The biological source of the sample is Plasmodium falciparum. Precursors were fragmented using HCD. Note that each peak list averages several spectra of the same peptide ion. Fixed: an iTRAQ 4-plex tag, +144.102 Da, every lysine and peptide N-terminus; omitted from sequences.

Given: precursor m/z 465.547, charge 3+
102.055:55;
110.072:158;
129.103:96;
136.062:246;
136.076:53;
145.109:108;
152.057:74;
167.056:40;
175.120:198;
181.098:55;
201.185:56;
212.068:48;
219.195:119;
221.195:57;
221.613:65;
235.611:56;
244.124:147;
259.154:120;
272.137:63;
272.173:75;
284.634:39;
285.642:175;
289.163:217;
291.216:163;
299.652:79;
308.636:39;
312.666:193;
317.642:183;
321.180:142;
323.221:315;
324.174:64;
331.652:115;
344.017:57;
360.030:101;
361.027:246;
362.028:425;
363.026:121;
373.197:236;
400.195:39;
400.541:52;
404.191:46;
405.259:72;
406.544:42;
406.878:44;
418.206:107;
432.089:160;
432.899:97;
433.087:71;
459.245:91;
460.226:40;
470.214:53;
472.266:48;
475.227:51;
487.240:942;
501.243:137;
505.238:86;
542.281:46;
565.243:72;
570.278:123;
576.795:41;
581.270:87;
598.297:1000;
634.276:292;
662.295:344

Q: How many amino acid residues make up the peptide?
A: A total of 10 residues.

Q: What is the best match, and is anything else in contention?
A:
1) NNNM(+15.99)VPM(+15.99)ENR | 0.99

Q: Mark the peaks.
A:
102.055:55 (imm(E));
110.072:158 (?);
129.103:96 (?);
136.062:246 (?);
136.076:53 (?);
145.109:108 (cleaved tag);
152.057:74 (?);
167.056:40 (?);
175.120:198 (y1);
181.098:55 (?);
201.185:56 (?);
212.068:48 (?);
219.195:119 (?);
221.195:57 (?);
221.613:65 (?);
235.611:56 (?);
244.124:147 (?);
259.154:120 (b1);
272.137:63 (y2-17);
272.173:75 (?);
284.634:39 (?);
285.642:175 (?);
289.163:217 (y2);
291.216:163 (?);
299.652:79 (y5-64^2);
308.636:39 (?);
312.666:193 (?);
317.642:183 (?);
321.180:142 (?);
323.221:315 (?);
324.174:64 (?);
331.652:115 (y5^2);
344.017:57 (?);
360.030:101 (?);
361.027:246 (?);
362.028:425 (?);
363.026:121 (?);
373.197:236 (b2);
400.195:39 (y3-18);
400.541:52 (?);
404.191:46 (?);
405.259:72 (?);
406.544:42 (?);
406.878:44 (?);
418.206:107 (y3);
432.089:160 (?);
432.899:97 (?);
433.087:71 (?);
459.245:91 (a3);
460.226:40 (?);
470.214:53 (b3-17);
472.266:48 (?);
475.227:51 (?);
487.240:942 (b3);
501.243:137 (y4-64);
505.238:86 (?);
542.281:46 (?);
565.243:72 (y4);
570.278:123 (b4-64);
576.795:41 (?);
581.270:87 (?);
598.297:1000 (y5-64);
634.276:292 (b4);
662.295:344 (y5)

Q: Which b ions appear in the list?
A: b1, b2, b3 and b4.

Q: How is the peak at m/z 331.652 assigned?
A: The peak at m/z 331.652 comes from y5^2, that is, the last 5 residues (PMENR), charge 2+.

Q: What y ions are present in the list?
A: y1, y2, y3, y4 and y5.